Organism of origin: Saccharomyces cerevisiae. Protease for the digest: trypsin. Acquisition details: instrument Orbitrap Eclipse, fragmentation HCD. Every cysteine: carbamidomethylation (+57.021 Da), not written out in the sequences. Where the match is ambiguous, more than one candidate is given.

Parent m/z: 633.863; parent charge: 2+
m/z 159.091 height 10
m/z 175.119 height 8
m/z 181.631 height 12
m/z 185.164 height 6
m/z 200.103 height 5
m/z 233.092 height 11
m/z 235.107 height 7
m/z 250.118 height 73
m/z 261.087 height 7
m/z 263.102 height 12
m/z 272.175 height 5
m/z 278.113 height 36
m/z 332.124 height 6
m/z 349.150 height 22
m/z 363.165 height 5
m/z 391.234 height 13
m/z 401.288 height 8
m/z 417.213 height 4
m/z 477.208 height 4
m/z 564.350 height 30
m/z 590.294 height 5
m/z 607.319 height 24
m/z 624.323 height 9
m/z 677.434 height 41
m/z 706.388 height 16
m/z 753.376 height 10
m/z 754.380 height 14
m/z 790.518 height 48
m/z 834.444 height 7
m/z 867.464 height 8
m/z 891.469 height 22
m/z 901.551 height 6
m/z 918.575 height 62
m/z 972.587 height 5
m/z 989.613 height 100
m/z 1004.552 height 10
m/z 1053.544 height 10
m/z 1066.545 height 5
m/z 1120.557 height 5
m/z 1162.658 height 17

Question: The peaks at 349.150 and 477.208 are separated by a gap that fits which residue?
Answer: Spacing 128.058 -> glutamine (Q), residue mass 128.059.

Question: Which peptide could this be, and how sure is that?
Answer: NYAQLLYIIR
Match confidence: 0.99

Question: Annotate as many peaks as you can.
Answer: 989.613 y8; 250.118 a2; 918.575 y7; 790.518 y6; 677.434 y5; 278.113 b2; 564.350 y4; 349.150 b3; 175.119 y1; 401.288 y3; 261.087 b2-NH3; 235.107 int(YA); 901.551 y7-NH3; 332.124 b3-NH3; 200.103 int(AQ); 363.165 int(YAQ); 972.587 y8-NH3; 590.294 b5; 477.208 b4

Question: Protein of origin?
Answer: Triacylglycerol lipase 4 (TGL4, P36165), residues 206 to 215.

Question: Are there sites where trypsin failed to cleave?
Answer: Zero missed sites.